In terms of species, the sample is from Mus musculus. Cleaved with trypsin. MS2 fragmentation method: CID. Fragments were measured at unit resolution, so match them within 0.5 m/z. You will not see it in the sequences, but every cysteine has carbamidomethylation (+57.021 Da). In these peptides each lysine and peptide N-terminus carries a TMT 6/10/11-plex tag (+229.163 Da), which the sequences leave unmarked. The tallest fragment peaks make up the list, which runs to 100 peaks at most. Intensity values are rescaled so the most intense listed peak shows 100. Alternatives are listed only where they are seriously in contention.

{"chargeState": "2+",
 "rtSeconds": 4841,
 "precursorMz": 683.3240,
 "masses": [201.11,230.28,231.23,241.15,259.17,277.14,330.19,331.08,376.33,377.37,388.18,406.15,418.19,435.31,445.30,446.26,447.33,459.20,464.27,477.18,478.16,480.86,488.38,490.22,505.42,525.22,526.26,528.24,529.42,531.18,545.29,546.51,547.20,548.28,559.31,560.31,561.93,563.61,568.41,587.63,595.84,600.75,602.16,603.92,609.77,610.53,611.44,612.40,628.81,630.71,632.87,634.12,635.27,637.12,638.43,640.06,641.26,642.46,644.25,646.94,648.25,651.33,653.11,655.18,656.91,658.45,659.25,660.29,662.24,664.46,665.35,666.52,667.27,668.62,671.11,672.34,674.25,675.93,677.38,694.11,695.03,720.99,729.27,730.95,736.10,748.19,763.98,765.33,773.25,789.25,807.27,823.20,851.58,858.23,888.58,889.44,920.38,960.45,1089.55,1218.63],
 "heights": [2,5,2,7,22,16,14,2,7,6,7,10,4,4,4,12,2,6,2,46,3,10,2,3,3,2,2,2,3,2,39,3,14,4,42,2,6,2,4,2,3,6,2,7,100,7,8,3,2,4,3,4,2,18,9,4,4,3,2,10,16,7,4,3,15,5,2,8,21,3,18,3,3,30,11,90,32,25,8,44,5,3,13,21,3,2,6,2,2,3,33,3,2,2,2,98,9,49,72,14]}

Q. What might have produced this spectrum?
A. SELLGCAEEE
Match probability: 0.99

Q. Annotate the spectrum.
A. 277.14 -> y2, 388.18 -> y3-H2O, 406.15 -> y3, 418.19 -> a2, 446.26 -> b2, 447.33 -> b2 M+1, 459.20 -> y4-H2O, 477.18 -> y4, 478.16 -> y4 M+1, 559.31 -> b3, 560.31 -> b3 M+1, 637.12 -> y5, 672.34 -> b4, 674.25 -> parent-H2O^2, 694.11 -> y6, 695.03 -> y6 M+1, 729.27 -> b5, 789.25 -> y7-H2O, 807.27 -> y7, 889.44 -> b6, 920.38 -> y8, 960.45 -> b7, 1089.55 -> b8, 1218.63 -> b9

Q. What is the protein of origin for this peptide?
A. EGF-like repeat and discoidin I-like domain-containing protein 3 (Edil3, O35474), residues 471 to 480.

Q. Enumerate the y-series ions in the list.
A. y2, y3, y4, y5, y6, y7 and y8.

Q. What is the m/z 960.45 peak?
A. m/z 960.45 = b7; the first 7 residues (SELLGCA), charge 1+.